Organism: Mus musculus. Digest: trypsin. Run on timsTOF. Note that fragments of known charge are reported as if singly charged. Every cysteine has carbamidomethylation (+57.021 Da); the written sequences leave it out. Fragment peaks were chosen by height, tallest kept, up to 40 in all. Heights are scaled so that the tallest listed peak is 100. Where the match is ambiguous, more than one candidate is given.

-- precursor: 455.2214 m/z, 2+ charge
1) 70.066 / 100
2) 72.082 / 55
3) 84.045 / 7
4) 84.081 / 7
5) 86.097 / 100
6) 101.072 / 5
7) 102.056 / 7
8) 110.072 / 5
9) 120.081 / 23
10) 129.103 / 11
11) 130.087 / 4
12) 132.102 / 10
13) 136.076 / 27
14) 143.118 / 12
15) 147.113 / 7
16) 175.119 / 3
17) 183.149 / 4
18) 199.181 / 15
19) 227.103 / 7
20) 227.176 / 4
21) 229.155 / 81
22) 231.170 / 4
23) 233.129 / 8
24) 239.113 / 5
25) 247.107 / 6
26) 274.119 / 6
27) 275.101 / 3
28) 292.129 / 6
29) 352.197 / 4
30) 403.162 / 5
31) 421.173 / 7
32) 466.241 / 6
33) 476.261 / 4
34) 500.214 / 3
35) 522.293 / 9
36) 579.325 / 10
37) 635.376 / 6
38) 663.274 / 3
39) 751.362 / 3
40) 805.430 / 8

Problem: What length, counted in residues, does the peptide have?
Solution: 7 amino acid residues.

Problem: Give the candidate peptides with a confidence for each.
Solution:
1. QYEPYPI	probable, 90%

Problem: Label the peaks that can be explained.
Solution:
- immonium P, 70.066
- immonium E-18, 84.045
- immonium L/I, 86.097
- a_1, 101.072
- immonium E, 102.056
- y_1, 132.102
- immonium Y, 136.076
- int(EP), 227.103
- y_2, 229.155
- b_2-18, 274.119
- b_2-17, 275.101
- b_2, 292.129
- b_3-18, 403.162
- b_3, 421.173
- b_4-18, 500.214
- b_5-18, 663.274

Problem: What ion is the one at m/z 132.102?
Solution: m/z 132.102 is labelled y_1, which refers to the last residue (I), charge 1+.

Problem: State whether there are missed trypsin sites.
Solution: Missed cleavages: none.

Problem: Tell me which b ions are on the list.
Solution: b2 and b3.